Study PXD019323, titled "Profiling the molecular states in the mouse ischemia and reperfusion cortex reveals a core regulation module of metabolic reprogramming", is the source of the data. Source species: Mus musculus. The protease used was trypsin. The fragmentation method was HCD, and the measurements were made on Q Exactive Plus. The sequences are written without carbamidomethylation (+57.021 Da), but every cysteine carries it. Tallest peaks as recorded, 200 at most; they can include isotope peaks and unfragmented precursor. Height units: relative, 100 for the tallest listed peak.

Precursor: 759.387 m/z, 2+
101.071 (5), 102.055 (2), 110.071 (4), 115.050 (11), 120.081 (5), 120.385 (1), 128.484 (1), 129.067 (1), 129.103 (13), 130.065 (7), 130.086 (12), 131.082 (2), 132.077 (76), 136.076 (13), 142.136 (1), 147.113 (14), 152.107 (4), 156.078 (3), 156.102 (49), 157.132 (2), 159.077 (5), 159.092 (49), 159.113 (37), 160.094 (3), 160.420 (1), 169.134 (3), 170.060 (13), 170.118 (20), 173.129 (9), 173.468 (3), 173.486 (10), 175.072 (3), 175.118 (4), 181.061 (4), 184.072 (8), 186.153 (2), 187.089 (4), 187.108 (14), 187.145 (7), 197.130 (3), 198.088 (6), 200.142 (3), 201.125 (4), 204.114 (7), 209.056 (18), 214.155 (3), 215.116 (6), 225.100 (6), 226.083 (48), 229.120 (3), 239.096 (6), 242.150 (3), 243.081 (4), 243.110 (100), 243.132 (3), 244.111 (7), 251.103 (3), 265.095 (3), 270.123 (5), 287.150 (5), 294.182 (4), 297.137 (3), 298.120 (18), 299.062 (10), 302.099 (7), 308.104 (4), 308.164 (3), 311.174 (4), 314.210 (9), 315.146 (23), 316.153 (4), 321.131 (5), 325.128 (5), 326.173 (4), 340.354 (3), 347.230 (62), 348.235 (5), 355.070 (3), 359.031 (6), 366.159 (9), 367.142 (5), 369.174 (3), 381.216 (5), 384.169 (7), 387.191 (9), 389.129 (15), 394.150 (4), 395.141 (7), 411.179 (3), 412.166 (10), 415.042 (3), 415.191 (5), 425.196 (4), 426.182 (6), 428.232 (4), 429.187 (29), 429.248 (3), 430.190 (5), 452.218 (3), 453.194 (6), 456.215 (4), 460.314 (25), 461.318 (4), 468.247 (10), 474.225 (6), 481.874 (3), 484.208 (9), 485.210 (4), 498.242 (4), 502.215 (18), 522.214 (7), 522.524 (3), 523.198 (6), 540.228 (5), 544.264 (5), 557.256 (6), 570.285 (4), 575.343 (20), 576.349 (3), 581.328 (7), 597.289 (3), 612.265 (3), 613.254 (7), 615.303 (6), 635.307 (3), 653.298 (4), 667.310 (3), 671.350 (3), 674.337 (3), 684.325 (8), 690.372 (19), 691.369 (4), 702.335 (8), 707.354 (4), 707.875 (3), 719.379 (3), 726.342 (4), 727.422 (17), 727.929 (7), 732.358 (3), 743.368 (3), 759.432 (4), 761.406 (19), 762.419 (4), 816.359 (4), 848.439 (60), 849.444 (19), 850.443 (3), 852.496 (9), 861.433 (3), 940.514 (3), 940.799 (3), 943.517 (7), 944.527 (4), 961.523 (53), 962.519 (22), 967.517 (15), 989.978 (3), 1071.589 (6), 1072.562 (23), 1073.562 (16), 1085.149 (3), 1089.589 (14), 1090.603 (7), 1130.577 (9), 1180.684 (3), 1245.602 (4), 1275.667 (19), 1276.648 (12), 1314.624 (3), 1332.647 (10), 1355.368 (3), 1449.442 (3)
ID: NQWQLSADDLK[Lactyl]K (90%)
Modifications: lactylation on K11
Elemental formula: C66H104N18O23
Theoretical neutral mass: 1516.7522 Da
Matched intensity: 50%
Backbone bonds with an ion: 10 of 11
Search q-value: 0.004
Source protein: 2',3'-cyclic-nucleotide 3'-phosphodiesterase (Cnp, P16330)
Location: 164-175
Protein's organism: Mus musculus
Neutral mass: 1516.759 Da
Order not shown by the fragments: N1-Q2
Assignments:
147.113 y1
347.230 y2
460.314 y3
575.343 y4
690.372 y5
761.406 y6
848.439 y7
961.523 y8
1089.589 y9
1275.667 y10
243.110 b2
429.187 b3
129.103 y1-H2O
130.086 y1-NH3
943.517 y8-H2O
1072.562 y9-NH3
225.100 b2-H2O
226.083 b2-NH3
411.179 b3-H2O
412.166 b3-NH3
540.228 b4-NH3
215.116 a2
131.082 SA-CO internal
159.077 SA internal
173.129 LS-CO internal
201.125 LS internal
214.155 QL-CO internal
229.120 DL internal
242.150 QL internal
287.150 QW-CO internal
302.099 ADD internal
314.210 LK[Lactyl] internal
315.146 QW internal
387.191 LSAD internal
389.129 SADD internal
428.232 WQL internal
544.264 DDLK[Lactyl] internal
101.071 imm Q
159.092 imm W
160.094 imm W isotope
244.111 b2 isotope
316.153 QW internal isotope
348.235 y2 isotope
430.190 b3 isotope
461.318 y3 isotope
576.349 y4 isotope
691.369 y5 isotope
849.444 y7 isotope
850.443 y7 2nd isotope
944.527 y8-H2O isotope
962.519 y8 isotope
1073.562 y9-NH3 isotope